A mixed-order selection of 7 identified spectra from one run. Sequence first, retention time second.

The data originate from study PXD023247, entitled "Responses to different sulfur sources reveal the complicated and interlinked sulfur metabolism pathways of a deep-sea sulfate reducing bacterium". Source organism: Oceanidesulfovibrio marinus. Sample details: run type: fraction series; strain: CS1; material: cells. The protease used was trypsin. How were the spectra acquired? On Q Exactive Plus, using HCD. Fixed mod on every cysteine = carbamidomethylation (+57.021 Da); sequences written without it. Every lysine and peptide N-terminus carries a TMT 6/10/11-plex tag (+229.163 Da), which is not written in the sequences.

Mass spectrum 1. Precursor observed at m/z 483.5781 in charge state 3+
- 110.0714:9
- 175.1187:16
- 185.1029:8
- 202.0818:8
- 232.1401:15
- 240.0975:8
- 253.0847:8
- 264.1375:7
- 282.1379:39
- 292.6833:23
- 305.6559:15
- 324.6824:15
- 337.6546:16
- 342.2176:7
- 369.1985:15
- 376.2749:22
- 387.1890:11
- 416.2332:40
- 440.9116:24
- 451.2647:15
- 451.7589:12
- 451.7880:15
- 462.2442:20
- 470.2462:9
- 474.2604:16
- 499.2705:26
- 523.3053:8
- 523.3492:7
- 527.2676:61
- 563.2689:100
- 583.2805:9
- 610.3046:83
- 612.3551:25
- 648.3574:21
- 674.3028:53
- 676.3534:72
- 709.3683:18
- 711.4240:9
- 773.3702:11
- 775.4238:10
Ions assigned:
m/z 175.12: y1
m/z 232.14: y2
m/z 369.20: y3
m/z 185.10: y3^2
m/z 470.25: y4
m/z 527.27: y5
m/z 264.14: y5^2
m/z 674.30: y6
m/z 337.65: y6^2
m/z 773.37: y7
m/z 387.19: y7^2
m/z 416.23: b2
m/z 563.27: b3
m/z 676.35: b4
m/z 775.42: b5
m/z 610.30: y6-CH4SO
m/z 305.66: y6-CH4SO^2
m/z 709.37: y7-CH4SO
m/z 499.27: b3-CH4SO
m/z 612.36: b4-CH4SO
m/z 711.42: b5-CH4SO
m/z 648.36: a4
m/z 462.24: p-CH4SO^3
m/z 110.07: imm(H)
Likeliest peptide: ADM[Oxidation]IVM[Oxidation]GTHGR (very strong)
Eluted at 12.4 min

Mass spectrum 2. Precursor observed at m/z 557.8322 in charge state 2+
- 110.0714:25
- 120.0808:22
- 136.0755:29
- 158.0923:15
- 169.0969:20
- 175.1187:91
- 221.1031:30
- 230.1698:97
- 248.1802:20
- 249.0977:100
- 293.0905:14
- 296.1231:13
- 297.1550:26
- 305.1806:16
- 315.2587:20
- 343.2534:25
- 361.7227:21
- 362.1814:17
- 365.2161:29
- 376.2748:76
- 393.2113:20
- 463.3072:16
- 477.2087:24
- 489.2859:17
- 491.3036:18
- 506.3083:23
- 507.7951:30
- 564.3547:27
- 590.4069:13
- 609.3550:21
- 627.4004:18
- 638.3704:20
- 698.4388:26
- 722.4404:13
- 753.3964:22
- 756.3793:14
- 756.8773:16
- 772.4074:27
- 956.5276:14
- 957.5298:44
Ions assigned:
m/z 175.12: y1
m/z 506.31: y4
m/z 772.41: y6
m/z 343.25: b1
m/z 609.36: b3
m/z 722.44: b4
m/z 361.72: b4^2
m/z 158.09: y1-NH3
m/z 489.29: y4-NH3
m/z 315.26: a1
m/z 110.07: imm(H)
m/z 120.08: imm(F)
m/z 230.17: cleaved tag
Likeliest peptide: IHELFAR (strong)
Eluted at 27.7 min

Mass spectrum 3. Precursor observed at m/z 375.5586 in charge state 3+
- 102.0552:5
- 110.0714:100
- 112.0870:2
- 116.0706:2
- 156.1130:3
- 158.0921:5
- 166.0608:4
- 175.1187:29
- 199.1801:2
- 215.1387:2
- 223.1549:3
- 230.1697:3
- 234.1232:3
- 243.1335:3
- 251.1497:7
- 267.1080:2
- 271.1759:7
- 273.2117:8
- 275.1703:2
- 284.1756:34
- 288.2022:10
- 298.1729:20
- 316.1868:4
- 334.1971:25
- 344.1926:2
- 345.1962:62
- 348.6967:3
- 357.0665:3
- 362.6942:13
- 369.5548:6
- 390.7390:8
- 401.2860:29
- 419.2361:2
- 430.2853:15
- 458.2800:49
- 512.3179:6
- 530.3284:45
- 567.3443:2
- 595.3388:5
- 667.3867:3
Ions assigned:
m/z 175.12: y1
m/z 288.20: y2
m/z 401.29: y3
m/z 530.33: y4
m/z 667.39: y5
m/z 334.20: y5^2
m/z 390.74: y6^2
m/z 345.20: b1
m/z 458.28: b2
m/z 595.34: b3
m/z 298.17: b3^2
m/z 362.69: b4^2
m/z 419.24: b5^2
m/z 158.09: y1-NH3
m/z 271.18: y2-NH3
m/z 512.32: y4-H2O
m/z 430.29: a2
m/z 567.34: a3
m/z 369.55: p-H2O^3
m/z 215.14: int(EL-CO)
m/z 223.15: int(LH-CO)
m/z 243.13: int(EL)
m/z 251.15: int(LH)
m/z 267.11: int(HE)
m/z 102.06: imm(E)
m/z 110.07: imm(H)
m/z 112.09: imm(R-NH3)
m/z 230.17: cleaved tag
Likeliest peptide: DLHELLR (very strong)
Eluted at 29.7 min

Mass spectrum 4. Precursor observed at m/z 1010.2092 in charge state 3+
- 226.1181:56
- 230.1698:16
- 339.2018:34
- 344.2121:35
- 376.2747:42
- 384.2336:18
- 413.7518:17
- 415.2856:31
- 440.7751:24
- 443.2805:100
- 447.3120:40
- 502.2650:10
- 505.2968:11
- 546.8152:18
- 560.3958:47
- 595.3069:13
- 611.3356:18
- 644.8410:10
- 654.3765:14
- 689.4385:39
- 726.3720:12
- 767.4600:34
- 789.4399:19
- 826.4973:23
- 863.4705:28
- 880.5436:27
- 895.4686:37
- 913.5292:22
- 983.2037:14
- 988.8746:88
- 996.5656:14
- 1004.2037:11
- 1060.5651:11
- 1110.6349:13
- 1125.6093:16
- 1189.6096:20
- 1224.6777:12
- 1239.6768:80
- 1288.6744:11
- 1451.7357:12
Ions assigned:
m/z 376.27: y1
m/z 447.31: y2
m/z 560.40: y3
m/z 689.44: y4
m/z 826.50: y5
m/z 413.75: y5^2
m/z 913.53: y6
m/z 1060.57: y7
m/z 1189.61: y8
m/z 595.31: y8^2
m/z 1288.67: y9
m/z 644.84: y9^2
m/z 1451.74: y10
m/z 726.37: y10^2
m/z 895.47: y13^2
m/z 344.21: b1
m/z 443.28: b2
m/z 654.38: b4
m/z 767.46: b5
m/z 880.54: b6
m/z 1110.63: b8
m/z 1239.68: b9
m/z 996.57: y7-CH4SO
m/z 1125.61: y8-CH4SO
m/z 1224.68: y9-CH4SO
m/z 863.47: y13-CH4SO^2
m/z 415.29: a2
m/z 988.87: p-CH4SO^3
m/z 1004.20: p-H2O^3
m/z 226.12: int(PQ)
m/z 339.20: int(PQL)
m/z 502.27: int(PQLY)
m/z 230.17: cleaved tag
Likeliest peptide: NVPNLLETEPQLYVEM[Oxidation]SHELAK (very strong)
Eluted at 48.0 min

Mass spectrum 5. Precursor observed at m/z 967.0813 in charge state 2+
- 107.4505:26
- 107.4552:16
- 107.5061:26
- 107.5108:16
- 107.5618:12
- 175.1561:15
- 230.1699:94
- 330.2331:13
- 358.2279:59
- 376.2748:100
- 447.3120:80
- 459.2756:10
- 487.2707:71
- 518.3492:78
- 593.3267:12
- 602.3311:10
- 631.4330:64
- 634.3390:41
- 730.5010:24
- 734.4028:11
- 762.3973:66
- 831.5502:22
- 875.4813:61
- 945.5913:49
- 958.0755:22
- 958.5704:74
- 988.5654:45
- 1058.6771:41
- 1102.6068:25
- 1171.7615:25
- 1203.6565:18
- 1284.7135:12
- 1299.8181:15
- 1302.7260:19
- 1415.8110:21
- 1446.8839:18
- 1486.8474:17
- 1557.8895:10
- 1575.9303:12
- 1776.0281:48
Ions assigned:
m/z 376.27: y1
m/z 447.31: y2
m/z 518.35: y3
m/z 631.43: y4
m/z 730.50: y5
m/z 831.55: y6
m/z 945.59: y7
m/z 1058.68: y8
m/z 1171.76: y9
m/z 1299.82: y10
m/z 1446.88: y11
m/z 1575.93: y12
m/z 358.23: b1
m/z 487.27: b2
m/z 634.34: b3
m/z 762.40: b4
m/z 875.48: b5
m/z 988.57: b6
m/z 1102.61: b7
m/z 1203.66: b8
m/z 1302.73: b9
m/z 1415.81: b10
m/z 1486.85: b11
m/z 1557.89: b12
m/z 1284.71: b9-H2O
m/z 330.23: a1
m/z 459.28: a2
m/z 734.40: a4
m/z 958.08: p-H2O^2
m/z 958.57: p-NH3^2
m/z 230.17: cleaved tag
Likeliest peptide: QEFQLLNTVLAAK (very strong)
Eluted at 56.8 min

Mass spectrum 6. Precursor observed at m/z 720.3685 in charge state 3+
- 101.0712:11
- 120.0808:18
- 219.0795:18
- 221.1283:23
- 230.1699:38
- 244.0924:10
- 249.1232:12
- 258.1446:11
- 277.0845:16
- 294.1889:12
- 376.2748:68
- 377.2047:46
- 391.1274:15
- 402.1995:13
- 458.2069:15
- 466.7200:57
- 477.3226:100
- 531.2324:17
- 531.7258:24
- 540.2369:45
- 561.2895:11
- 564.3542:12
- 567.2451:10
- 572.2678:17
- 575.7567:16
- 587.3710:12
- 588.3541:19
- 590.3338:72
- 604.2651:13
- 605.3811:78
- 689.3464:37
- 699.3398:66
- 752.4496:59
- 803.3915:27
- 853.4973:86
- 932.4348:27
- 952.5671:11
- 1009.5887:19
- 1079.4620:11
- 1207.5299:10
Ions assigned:
m/z 376.27: y1
m/z 477.32: y2
m/z 605.38: y3
m/z 752.45: y4
m/z 853.50: y5
m/z 952.57: y6
m/z 1009.59: y7
m/z 377.20: b1
m/z 561.29: b3
m/z 689.35: b4
m/z 803.39: b5
m/z 932.43: b6
m/z 1079.46: b7
m/z 1207.53: b9
m/z 587.37: y3-H2O
m/z 588.35: y3-NH3
m/z 294.19: y3-H2O^2
m/z 219.08: int(M[Oxidation]A)
m/z 221.13: int(TF-CO)
m/z 244.09: int(NE)
m/z 249.12: int(TF)
m/z 258.14: int(GVT)
m/z 277.08: int(EM[Oxidation])
m/z 391.13: int(NEM[Oxidation])
m/z 101.07: imm(Q)
m/z 120.08: imm(F)
m/z 230.17: cleaved tag
Likeliest peptide: M[Oxidation]PSQNEM[Oxidation]AGVTFQTK (very strong)
Eluted at 25.7 min

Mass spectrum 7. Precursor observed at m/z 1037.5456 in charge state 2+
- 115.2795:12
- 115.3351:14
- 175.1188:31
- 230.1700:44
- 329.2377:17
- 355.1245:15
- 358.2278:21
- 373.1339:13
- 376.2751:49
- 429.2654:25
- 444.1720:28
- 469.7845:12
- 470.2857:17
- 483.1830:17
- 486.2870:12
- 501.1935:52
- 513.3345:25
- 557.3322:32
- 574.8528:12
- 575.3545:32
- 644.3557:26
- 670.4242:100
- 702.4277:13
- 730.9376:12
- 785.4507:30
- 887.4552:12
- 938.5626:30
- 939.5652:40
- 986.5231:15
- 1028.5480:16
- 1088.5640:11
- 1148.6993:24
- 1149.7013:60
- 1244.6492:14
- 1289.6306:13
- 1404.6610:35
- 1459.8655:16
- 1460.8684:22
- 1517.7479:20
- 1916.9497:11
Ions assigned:
m/z 175.12: y1
m/z 670.42: y6
m/z 785.45: y7
m/z 1088.56: y10
m/z 1244.65: y12
m/z 358.23: b2
m/z 429.27: b3
m/z 486.29: b4
m/z 644.36: b6
m/z 887.46: b8
m/z 986.52: b9
m/z 1289.63: b12
m/z 1404.66: b13
m/z 1517.75: b14
m/z 230.17: cleaved tag
Likeliest peptide: GAAGASWGVTSDDLPATLR (very strong)
Eluted at 41.7 min